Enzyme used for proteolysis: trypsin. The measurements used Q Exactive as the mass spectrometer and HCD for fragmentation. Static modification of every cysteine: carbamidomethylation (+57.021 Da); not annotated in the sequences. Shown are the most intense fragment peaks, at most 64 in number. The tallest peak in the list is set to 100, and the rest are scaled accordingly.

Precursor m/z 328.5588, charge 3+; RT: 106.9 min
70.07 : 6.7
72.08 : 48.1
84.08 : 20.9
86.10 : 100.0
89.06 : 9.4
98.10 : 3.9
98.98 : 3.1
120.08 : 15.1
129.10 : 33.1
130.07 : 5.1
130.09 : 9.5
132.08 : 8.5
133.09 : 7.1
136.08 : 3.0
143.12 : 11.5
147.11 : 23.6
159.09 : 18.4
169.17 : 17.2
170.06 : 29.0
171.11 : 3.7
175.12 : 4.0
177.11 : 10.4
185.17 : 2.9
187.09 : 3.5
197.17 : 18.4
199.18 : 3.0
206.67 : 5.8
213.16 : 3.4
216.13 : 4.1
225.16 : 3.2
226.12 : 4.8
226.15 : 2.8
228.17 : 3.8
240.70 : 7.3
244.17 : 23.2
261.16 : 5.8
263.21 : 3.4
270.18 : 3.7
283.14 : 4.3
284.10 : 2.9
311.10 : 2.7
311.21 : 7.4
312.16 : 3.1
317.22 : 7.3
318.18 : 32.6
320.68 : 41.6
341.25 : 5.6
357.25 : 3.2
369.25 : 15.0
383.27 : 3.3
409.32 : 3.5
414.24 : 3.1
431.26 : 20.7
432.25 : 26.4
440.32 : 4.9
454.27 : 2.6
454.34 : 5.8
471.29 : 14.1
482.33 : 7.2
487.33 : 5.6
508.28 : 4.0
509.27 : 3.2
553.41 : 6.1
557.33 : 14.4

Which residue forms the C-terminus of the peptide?
Lysine (K)

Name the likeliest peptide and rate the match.
VKLVLIGNK
P(correct): 99%

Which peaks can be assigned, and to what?
147.11 y1; 261.16 y2; 318.18 y3; 431.26 y4; 216.13 y4^2+; 228.17 b2; 341.25 b3; 440.32 b4; 553.41 b5; 129.10 y1-18; 130.09 y1-17; 414.24 y4-17; 383.27 int VLIG; 454.34 int KLVL; 72.08 imm(V); 84.08 imm(K-17); 86.10 imm(L/I)

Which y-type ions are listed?
y1, y2, y3 and y4.

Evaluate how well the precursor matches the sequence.
Taking 328.5586 as the calculated m/z, the error equals +0.7 ppm.

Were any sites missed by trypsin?
Total missed: 1 (after K2).